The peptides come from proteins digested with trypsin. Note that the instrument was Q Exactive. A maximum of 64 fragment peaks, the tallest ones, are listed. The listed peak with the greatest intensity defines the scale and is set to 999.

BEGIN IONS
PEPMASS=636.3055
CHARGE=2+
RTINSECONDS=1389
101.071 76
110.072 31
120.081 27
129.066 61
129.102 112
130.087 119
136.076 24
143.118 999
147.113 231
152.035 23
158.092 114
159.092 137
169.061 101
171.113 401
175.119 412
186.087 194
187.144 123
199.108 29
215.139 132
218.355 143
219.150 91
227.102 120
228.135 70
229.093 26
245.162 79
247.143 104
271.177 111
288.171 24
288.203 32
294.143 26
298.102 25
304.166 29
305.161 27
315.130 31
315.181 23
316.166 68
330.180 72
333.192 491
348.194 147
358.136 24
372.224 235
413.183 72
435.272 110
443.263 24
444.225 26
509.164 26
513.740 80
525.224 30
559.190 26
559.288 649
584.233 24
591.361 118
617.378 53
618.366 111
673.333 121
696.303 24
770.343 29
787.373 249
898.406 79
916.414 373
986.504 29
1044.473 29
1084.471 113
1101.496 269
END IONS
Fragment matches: 147.113 = y1, 333.192 = y2, 559.288 = y4, 673.333 = y5, 787.373 = y6, 916.414 = y7, 1044.473 = y8, 1101.496 = y9, 171.113 = b2, 228.135 = b3, 129.102 = y1-H2O, 130.087 = y1-NH3, 315.181 = y2-H2O, 316.166 = y2-NH3, 444.225 = y3-H2O, 770.343 = y6-NH3, 898.406 = y7-H2O, 513.740 = y8-H2O^2+, 1084.471 = y9-NH3, 143.118 = a2, 158.092 = int GQ-CO, 186.087 = int GQ, 199.108 = int PE-CO, 227.102 = int PE, 229.093 = int NN, 315.130 = int GQE, 358.136 = int ENN, 413.183 = int PEW, 101.071 = imm. Q, 159.092 = imm. W
Possible sequences:
* GLGQENNPEWK (0.99)
Monoisotopic mass: 1270.5942 Da
Share of listed intensity explained: 67%
Cleavages seen: 8 of 10
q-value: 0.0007
Cleavage: one end was not made by the enzyme
Order taken from the database: G1-L2, P8-E9